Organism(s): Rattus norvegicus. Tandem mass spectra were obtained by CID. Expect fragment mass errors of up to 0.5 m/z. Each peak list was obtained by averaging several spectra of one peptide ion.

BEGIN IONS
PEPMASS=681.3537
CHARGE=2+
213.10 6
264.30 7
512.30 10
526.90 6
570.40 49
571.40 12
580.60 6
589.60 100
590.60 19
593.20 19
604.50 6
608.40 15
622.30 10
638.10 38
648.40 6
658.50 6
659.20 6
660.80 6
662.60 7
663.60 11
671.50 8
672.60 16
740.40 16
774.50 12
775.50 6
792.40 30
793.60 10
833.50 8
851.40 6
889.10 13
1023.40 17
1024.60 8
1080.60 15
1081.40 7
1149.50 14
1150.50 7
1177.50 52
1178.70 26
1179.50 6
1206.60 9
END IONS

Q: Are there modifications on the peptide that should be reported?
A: Negative.

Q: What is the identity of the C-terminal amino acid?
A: Histidine, written H.

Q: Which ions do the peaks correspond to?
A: y2 = 213.10 | b3-H2O = 264.30 | y9++ = 512.30 | y5 = 570.40 | y5 13C = 571.40 | y11++ = 589.60 | b6 = 622.30 | y12++ = 638.10 | precursor-H2O++ = 672.60 | y7 = 740.40 | b8-H2O = 774.50 | b8-H2O 13C = 775.50 | b8 = 792.40 | b8 13C = 793.60 | y9 = 1023.40 | y9 13C = 1024.60 | y10 = 1080.60 | y10 13C = 1081.40 | b11 = 1149.50 | b11 13C = 1150.50 | y11 = 1177.50 | y11 13C = 1178.70 | b12 = 1206.60

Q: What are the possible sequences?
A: SPPGPWGLPFIGH
Est. probability: 99%

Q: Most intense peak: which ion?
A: That's y11++ at m/z 589.60, in other words the last 11 residues (PGPWGLPFIGH), charge 2+.

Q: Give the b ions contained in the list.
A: b6, b8, b11 and b12.

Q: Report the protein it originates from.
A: Cytochrome P450 1A2 (Cyp1a2, P04799), residues 40 to 52; it is shared, with other genes numbering 1.